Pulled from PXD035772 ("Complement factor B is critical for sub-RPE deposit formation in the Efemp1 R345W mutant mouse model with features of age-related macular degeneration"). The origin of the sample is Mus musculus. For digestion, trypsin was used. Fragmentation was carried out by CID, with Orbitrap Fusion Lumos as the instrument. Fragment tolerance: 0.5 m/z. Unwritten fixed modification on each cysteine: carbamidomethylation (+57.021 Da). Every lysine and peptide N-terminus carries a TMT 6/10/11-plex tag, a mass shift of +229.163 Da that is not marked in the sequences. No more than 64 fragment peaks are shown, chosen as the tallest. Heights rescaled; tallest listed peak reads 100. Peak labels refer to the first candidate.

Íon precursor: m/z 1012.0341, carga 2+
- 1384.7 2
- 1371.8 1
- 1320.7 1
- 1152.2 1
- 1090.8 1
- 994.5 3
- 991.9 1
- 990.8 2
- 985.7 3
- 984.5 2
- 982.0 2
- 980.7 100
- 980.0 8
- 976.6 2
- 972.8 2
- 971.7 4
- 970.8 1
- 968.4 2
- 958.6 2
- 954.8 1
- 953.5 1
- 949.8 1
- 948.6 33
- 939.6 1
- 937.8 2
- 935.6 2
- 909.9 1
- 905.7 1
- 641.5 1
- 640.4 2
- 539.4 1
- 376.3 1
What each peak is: 640.4 y3+ | 994.5 y6+ | 976.6 y6-H2O+ | 641.5 y3+ 13C
Peptide: M(+15.99)M(+15.99)ETFQQLITYK
Conf.: highly likely
PTMs: oxidation on M1 and oxidation on M2 | Calculated monoisotopic mass: 2022.0572 Da | Precursor mass error: -1.7 ppm | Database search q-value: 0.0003 | Organism: Mus musculus | Precursor neutral mass: 2022.054 Da | Stretches of unproven order: M1-Q6, Q7-I9, T10-K12